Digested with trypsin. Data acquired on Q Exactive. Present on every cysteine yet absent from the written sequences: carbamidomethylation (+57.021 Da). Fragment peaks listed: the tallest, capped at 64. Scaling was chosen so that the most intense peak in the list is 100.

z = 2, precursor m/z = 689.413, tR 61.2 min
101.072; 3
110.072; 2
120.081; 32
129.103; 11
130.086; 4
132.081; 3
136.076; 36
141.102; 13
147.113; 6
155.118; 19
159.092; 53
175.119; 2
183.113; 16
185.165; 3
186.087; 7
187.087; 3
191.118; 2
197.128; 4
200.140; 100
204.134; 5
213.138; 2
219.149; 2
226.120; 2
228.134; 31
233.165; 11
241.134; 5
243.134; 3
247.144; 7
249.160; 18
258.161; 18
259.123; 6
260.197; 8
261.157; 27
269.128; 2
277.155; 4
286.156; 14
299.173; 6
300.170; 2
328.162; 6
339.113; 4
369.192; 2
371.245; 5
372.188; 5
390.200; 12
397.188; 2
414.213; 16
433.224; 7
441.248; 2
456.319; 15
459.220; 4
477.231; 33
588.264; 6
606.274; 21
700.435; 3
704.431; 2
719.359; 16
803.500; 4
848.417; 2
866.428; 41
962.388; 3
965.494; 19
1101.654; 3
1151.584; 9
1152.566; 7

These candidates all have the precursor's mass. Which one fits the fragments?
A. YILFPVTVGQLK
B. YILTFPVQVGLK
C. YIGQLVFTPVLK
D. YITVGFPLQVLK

Best fit: C

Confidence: 99%
Assigned peaks:
136.076 imm. Y
120.081 imm. F
249.160 a2
456.319 y4
129.103 y1-H2O
260.197 y2
147.113 y1
277.155 b2
130.086 y1-NH3
803.500 y7
101.072 imm. Q
1101.654 y10
704.431 y6
Probable second peptide in the scan: NIWVFIESEGGK, 2+, precursor 689.86. Ions: y2 204.134, b2 228.134, y3 261.157, y4 390.200, b3 414.213, y5 477.231, y6 606.274, y7 719.359, y8 866.428, y9 965.494